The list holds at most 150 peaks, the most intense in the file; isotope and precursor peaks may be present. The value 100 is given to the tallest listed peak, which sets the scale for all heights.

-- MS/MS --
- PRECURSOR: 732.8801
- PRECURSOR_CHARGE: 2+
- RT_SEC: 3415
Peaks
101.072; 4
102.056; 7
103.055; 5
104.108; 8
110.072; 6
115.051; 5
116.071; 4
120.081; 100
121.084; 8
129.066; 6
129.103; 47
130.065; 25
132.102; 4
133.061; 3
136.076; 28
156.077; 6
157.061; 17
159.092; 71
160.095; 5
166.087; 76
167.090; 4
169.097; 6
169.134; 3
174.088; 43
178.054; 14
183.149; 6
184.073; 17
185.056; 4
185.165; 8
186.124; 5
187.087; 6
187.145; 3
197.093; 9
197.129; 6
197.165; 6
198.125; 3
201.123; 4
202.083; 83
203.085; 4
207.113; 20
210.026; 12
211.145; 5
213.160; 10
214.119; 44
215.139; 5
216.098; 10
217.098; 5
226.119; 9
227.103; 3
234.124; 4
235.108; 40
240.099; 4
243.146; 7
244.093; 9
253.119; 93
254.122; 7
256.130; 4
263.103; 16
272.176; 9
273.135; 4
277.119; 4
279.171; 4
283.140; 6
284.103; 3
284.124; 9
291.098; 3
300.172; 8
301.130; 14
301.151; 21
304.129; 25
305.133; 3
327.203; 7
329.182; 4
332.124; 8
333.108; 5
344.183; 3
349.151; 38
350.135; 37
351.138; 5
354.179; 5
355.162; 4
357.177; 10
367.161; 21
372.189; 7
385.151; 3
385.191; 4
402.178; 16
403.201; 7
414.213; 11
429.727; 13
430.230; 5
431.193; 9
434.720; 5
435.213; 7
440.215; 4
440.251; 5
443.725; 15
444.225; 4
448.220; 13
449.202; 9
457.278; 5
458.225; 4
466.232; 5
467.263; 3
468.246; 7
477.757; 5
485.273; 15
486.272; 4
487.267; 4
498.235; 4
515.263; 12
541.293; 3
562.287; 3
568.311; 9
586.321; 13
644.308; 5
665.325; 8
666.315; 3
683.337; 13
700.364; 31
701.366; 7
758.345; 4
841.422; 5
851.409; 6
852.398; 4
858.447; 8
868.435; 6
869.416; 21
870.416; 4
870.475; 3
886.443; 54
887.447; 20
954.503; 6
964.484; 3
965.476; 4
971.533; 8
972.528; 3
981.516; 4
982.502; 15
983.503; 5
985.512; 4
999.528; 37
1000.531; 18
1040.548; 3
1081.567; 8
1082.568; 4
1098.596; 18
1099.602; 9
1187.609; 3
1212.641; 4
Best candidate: KNELTNWIVNSF - near certain
Formula: C67H101N17O20 | Monoisotopic mass: 1463.7409 Da | Matched intensity: 73% | Bonds covered: 10 of 11 | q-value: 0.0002 | Species: Macrostomum lignano | Residues whose order the peaks leave open: K1-N2
Matched peaks: Imm-E = 102.056 | Imm-F = 120.081 | Imm-F 13C = 121.084 | Imm-W = 159.092 | Imm-W 13C = 160.095 | y1 = 166.087 | y1 13C = 167.090 | int(NS-CO) = 174.088 | int(NS-H2O) = 184.073 | int(IV-CO) = 185.165 | int(VN-CO) = 186.124 | int(LT-CO) = 187.145 | int(LT-H2O) = 197.129 | int(NS) = 202.083 | int(NS) 13C = 203.085 | int(IV) = 213.160 | int(VN) = 214.119 | int(LT) = 215.139 | int(TN) = 216.098 | b2-NH3 = 226.119 | y2-H2O = 235.108 | b2 = 243.146 | int(NE) = 244.093 | y2 = 253.119 | y2 13C = 254.122 | int(WI-CO) = 272.176 | int(NW-CO) = 273.135 | int(VNS-H2O) = 283.140 | int(WI) = 300.172 | int(NW) = 301.130 | int(VNS) = 301.151 | int(IVN) = 327.203 | int(LTN) = 329.182 | int(ELT) = 344.183 | y3-H2O = 349.151 | y3-NH3 = 350.135 | y3-NH3 13C = 351.138 | b3-H2O = 354.179 | b3-NH3 = 355.162 | int(NEL) = 357.177 | y3 = 367.161 | b3 = 372.189 | int(TNW) = 402.178 | int(NWI) = 414.213 | b7-H2O^2 = 434.720 | b7-NH3^2 = 435.213 | b7^2 = 443.725 | b7^2 13C = 444.225 | y4-H2O = 448.220 | y4-NH3 = 449.202 | a4 = 457.278 | int(NELT) = 458.225 | y4 = 466.232 | b4-H2O = 467.263 | b4-NH3 = 468.246 | b4 = 485.273 | b4 13C = 486.272 | int(LTNW) = 515.263 | b9-NH3^2 = 541.293 | y5-NH3 = 562.287 | b5-H2O = 568.311 | b5 = 586.321 | b6-NH3 = 683.337 | b6 = 700.364 | b6 13C = 701.366 | a7 = 858.447 | b7-H2O = 868.435 | b7-NH3 = 869.416 | b7-NH3 13C = 870.416 | b7 = 886.443 | b7 13C = 887.447 | a8 = 971.533 | a8 13C = 972.528 | b8-H2O = 981.516 | b8-NH3 = 982.502 | b8-NH3 13C = 983.503 | b8 = 999.528 | b8 13C = 1000.531 | b9-NH3 = 1081.567 | b9-NH3 13C = 1082.568 | b9 = 1098.596 | b9 13C = 1099.602 | b10 = 1212.641

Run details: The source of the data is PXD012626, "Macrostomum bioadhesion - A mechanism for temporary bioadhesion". Taxon: Macrostomum lignano. Sample details: strain: DV1; material: tail tissue; extract: deglycosylated. The digestion used Lys-N. Spectra were recorded on Q Exactive using HCD fragmentation.